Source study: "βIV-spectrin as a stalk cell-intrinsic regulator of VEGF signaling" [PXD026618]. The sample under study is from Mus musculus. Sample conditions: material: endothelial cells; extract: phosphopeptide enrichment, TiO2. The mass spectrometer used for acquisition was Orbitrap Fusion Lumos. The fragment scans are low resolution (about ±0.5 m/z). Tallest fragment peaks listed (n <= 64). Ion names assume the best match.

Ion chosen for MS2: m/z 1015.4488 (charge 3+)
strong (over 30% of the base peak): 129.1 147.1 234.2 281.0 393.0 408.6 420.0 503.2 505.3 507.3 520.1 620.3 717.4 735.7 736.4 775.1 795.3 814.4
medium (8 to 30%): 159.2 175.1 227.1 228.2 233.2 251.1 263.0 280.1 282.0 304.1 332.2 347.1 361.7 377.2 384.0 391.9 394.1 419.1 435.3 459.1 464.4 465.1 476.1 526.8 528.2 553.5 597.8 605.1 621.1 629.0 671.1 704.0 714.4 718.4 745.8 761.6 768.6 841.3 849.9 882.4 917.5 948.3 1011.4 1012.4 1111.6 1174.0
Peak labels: {"y1 +K": 147.1, "y2 +S": 234.2, "y3++ +D": 175.1, "y4 +A": 420.0, "y5 +S": 507.3, "y6 +L": 620.3, "y8 +DF": 882.4, "y9 +E": 1011.4, "y1-H2O": 129.1, "b4-H2O": 459.1, "b9-H3PO4++": 505.3, "y9 isotope": 1012.4}
Peptide matches:
- VLS[Phospho]PLRS[Phospho]PPLLGSES[Phospho]PYEDFLSADSK - 45%
- VLS[Phospho]PLRSPPLLGS[Phospho]ES[Phospho]PYEDFLSADSK - 20%
- VLSPLRS[Phospho]PPLLGS[Phospho]ES[Phospho]PYEDFLSADSK - 10%
- VLS[Phospho]PLRS[Phospho]PPLLGS[Phospho]ESPYEDFLSADSK - 10%
Source protein: Microtubule-associated protein 1B (Map1b, P14873); Residues: 1389-1414; Measured neutral mass: 3043.325 Da